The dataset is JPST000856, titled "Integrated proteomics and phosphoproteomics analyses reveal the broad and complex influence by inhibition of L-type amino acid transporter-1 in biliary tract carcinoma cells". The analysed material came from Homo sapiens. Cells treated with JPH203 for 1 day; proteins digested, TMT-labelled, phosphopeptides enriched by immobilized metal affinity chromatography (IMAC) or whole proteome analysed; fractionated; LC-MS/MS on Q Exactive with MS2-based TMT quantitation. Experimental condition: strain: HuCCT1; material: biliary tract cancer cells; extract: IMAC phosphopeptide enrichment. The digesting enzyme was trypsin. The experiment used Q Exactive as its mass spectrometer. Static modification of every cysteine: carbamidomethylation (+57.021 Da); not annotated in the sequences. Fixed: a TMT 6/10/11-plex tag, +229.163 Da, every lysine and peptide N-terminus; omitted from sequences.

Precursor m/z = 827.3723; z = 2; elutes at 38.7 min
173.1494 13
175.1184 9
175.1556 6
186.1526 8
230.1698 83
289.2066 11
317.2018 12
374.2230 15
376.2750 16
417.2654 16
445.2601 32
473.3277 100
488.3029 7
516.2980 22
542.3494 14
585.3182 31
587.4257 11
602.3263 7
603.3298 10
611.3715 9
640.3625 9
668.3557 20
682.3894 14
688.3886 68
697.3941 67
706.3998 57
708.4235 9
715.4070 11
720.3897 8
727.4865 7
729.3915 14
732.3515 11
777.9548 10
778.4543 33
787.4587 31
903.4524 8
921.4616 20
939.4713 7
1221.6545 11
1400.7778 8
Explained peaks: 376.2750 y(1) +K, 473.3277 y(2) +P, 317.2018 b(1) +S, 374.2230 b(2) +G, 445.2601 b(3) +A, 516.2980 b(4) +A, 603.3298 b(5) +S, 542.3494 y(3)-H3PO4, 585.3182 b(5)-H2O, 732.3515 b(6)-H2O, 289.2066 a(1), 417.2654 a(3), 488.3029 a(4), 230.1698 cleaved tag
Candidate sequences: {"SGAASM[+15.9949]PS[+79.9663]S[+79.9663]PK": 0.95, "SGAAS[+79.9663]M[+15.9949]PSS[+79.9663]PK": 0.05}
Positional isomers that this scan does not fully resolve.
PTMs: oxidation on M6, phosphorylation on S8 and phosphorylation on S9; Monoisotopic mass: 1652.7288 Da; Share of listed intensity explained: 44%; Bonds covered: 7 of 10; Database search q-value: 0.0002; Taxon: Homo sapiens